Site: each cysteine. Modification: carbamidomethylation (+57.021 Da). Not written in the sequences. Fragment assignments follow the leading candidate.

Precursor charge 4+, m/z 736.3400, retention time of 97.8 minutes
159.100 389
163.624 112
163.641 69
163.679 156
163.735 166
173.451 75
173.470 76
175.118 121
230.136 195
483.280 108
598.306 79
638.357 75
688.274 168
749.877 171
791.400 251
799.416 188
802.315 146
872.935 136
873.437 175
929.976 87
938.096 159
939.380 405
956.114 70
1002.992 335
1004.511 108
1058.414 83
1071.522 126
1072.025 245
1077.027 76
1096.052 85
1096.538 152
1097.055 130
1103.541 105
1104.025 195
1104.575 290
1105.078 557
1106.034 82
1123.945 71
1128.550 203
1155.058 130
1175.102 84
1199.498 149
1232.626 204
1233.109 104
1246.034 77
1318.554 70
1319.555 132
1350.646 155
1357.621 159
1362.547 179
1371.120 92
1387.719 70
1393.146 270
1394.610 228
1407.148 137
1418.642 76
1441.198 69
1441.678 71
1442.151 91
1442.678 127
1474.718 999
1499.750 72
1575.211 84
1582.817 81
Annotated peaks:
* 159.100 = z1+
* 175.118 = y1+
* 230.136 = z2+
* 688.274 = c5+
* 791.400 = z15++
* 802.315 = c6+
* 872.935 = z16++
* 873.437 = z16++ isotope
* 938.096 = z24+++
* 939.380 = c7+
* 1002.992 = z18++
* 1071.522 = z19++
* 1072.025 = z19++ isotope
* 1128.550 = z20++
* 1199.498 = c9+
* 1357.621 = c23++
* 1362.547 = c10+
* 1393.146 = c24++
Best hit: NDMFYNHYPYVPETEQEASVGKPAR (confidence 0.90)
Modified residues: none
Elemental formula: C131H188N34O42S
Share of listed intensity explained: 37%
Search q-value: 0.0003
Source protein: WD repeat and FYVE domain-containing protein 3 (Wdfy3, Q6VNB8)
Residues: 2386-2410
Protein's organism: Mus musculus

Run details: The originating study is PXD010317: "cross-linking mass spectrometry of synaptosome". Sample: Mus musculus. Synaptosomes/microsomes isolated by sucrose-gradient centrifugation, cross-linked with 1 mM DSSO, reduced, alkylated, Lys-C/trypsin digested, SCX fractionated; C18 reversed-phase LC on Orbitrap with CID-MS2-MS3-ETD-MS2 acquisition. Sample conditions: run type: fraction series; strain: C57BL/6; material: hippocampus; extract: synaptosome fraction; treatment: DSSO cross-linking; fraction: SCX fraction 17. Protein digestion was performed with trypsin. Fragmentation was carried out by ETD, with LTQ Orbitrap Elite as the instrument.